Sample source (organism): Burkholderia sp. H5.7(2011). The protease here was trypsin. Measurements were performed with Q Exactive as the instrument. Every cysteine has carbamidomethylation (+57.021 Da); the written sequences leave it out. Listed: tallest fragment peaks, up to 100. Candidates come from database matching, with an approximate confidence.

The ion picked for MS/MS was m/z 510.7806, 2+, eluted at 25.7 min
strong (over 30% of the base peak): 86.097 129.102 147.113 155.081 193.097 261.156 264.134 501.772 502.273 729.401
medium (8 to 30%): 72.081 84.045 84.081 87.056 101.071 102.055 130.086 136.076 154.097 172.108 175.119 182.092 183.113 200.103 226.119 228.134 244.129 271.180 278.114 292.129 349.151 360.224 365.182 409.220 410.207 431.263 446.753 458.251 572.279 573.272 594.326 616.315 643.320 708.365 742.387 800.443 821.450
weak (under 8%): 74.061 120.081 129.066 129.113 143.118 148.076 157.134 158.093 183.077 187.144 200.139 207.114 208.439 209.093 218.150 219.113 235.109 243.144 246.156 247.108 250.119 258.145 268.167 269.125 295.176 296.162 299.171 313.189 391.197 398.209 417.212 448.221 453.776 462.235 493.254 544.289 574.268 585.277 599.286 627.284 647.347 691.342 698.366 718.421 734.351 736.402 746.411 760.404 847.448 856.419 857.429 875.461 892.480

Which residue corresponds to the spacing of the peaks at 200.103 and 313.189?
The gap is 113.086, which matches leucine or isoleucine (L/I), residue mass 113.084.

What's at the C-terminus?
K, lysine.

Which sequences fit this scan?
QALNYAVNK [0.99]

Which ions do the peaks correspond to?
72.08 -> V immonium, 84.05 -> Q-NH3 immonium, 84.08 -> K-NH3 immonium, 86.10 -> L/I immonium, 87.06 -> N immonium, 101.07 -> a1, 129.10 -> y1-H2O, 130.09 -> y1-NH3, 136.08 -> Y immonium, 147.11 -> y1, 172.11 -> a2, 182.09 -> b2-H2O, 183.08 -> b2-NH3, 200.10 -> b2, 200.14 -> int(LN-CO), 207.11 -> int(YA-CO), 228.13 -> int(LN), 235.11 -> int(YA), 243.14 -> y2-H2O, 244.13 -> y2-NH3, 250.12 -> int(NY-CO), 261.16 -> y2, 278.11 -> int(NY), 295.18 -> b3-H2O, 296.16 -> b3-NH3, 299.17 -> int(ALN), 313.19 -> b3, 349.15 -> int(NYA), 360.22 -> y3, 391.20 -> int(LNY), 409.22 -> b4-H2O, 410.21 -> b4-NH3, 431.26 -> y4, 446.75 -> y8^2, 448.22 -> int(NYAV), 462.24 -> int(ALNY), 501.77 -> precursor-H2O^2, 502.27 -> precursor-NH3^2, 572.28 -> b5-H2O, 573.27 -> b5-NH3, 594.33 -> y5, 643.32 -> b6-H2O, 691.34 -> y6-NH3, 708.37 -> y6, 742.39 -> b7-H2O, 760.40 -> b7, 821.45 -> y7, 856.42 -> b8-H2O, 857.43 -> b8-NH3, 875.46 -> y8-NH3, 892.48 -> y8

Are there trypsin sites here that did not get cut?
None present.